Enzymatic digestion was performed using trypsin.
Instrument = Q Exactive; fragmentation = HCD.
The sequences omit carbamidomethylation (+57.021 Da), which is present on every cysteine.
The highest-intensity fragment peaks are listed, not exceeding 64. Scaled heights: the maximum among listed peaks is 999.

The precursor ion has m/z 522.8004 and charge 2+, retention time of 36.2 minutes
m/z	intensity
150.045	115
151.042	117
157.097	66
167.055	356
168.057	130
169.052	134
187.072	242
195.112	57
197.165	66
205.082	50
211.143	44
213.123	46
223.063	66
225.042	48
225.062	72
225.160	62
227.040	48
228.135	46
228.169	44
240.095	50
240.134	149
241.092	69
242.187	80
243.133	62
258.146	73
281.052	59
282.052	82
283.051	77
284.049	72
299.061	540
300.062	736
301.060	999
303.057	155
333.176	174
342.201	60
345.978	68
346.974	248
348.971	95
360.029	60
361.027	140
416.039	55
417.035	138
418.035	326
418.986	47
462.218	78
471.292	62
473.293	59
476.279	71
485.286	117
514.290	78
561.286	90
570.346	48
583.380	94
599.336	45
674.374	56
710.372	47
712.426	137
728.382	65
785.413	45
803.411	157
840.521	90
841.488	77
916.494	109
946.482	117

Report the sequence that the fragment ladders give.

The precursor m/z of 522.8004 at charge 2+ translates to a neutral mass of 1043.586 Da.

The y-ion series, read from the C-terminus, with a start of 19.018 (water plus a proton):
y 205.082: +186.064 = maybe W, or A + D, or E + G; order not shown
y 333.176: +128.094 = K
y 462.218: +129.042 = E
y 561.286: +99.068 = V
y 674.374: +113.088 = L/I
y 803.411: +129.037 = E
y 916.494: +113.083 = L/I
Delta mass, final y ion to intact peptide (MH+): 128.10 = K

b series (read from the N-terminus; start 1.007, a proton):
b2 242.187: +241.180 = maybe K + L/I; order not shown
b 583.380: +341.193 = a gap, left open
b 712.426: +129.046 = E
b 840.521: +128.095 = K
MH+ minus water minus the last b ion: 186.06 = maybe W, or A + D, or E + G; order not shown

The steps fix KLELVEK{186.064}, where a mass stands for residues that they leave open. Mass does not tell L from I, so L stands for either.

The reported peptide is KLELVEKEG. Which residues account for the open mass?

The gap of 186.064 is EG, calculated 186.064.
Calculated mass 1043.586 Da; observed 1043.586 Da.

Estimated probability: 99%
Fragment ions: [(205.082, "y2 +EG"), (333.176, "y3 +K"), (462.218, "y4 +E"), (561.286, "y5 +V"), (674.374, "y6 +L"), (803.411, "y7 +E"), (916.494, "y8 +L"), (242.187, "b2 +KL"), (583.380, "b5 +ELV"), (712.426, "b6 +E"), (840.521, "b7 +K"), (485.286, "b8²⁺ +E"), (187.072, "y2-H2O"), (785.413, "y7-H2O"), (225.160, "b2-NH3"), (476.279, "b8-H2O²⁺"), (514.290, "parent-NH3²⁺"), (342.201, "internal-ELV")]